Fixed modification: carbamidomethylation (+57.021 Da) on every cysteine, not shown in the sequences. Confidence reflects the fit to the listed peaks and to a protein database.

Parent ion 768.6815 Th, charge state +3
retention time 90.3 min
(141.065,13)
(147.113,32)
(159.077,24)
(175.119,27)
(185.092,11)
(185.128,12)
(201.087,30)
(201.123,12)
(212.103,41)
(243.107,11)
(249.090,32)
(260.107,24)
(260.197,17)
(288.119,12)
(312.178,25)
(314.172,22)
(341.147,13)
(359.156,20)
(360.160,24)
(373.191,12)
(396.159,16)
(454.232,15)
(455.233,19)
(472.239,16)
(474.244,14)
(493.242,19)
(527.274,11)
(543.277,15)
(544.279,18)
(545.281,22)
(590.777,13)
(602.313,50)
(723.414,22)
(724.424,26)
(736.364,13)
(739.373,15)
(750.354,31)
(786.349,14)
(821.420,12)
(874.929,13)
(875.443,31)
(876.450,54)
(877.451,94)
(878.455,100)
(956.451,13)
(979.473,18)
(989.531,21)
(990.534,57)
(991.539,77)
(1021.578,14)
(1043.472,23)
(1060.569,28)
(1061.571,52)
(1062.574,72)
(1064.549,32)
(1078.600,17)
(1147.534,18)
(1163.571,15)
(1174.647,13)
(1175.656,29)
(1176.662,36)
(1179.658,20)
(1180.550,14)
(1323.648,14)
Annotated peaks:
147.113	y1
602.313	y5
739.373	y6
1323.648	y11
874.929	y15²⁺
249.090	b2
396.159	b3
185.092	b2-CH4SO
Candidate peptides:
1) M(ox)TFCPDNVDDLQLHPTQEK (90%)
Elemental formula: C97H150N26O35S2
Monoisotopic mass: 2303.0198 Da
Error: +1.2 ppm
Matched intensity: 11%
Bonds covered: 7 of 18
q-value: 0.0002
From protein: Hepatic triacylglycerol lipase (Lipc, P07867)
Position in protein: 465-483
Residues whose order the peaks leave open: M1-T2, P5-V8, D9-L13, P15-E18

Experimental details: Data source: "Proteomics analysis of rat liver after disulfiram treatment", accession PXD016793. The sample was obtained from Rattus norvegicus. The sample: strain: Sprague-Dawley; material: liver; treatment: disulfiram; dose: 100 mg/kg body weight; medium: standard diet; time: 12 weeks. Peptides were generated by digestion with trypsin. Instrument: Q Exactive; fragmentation: HCD.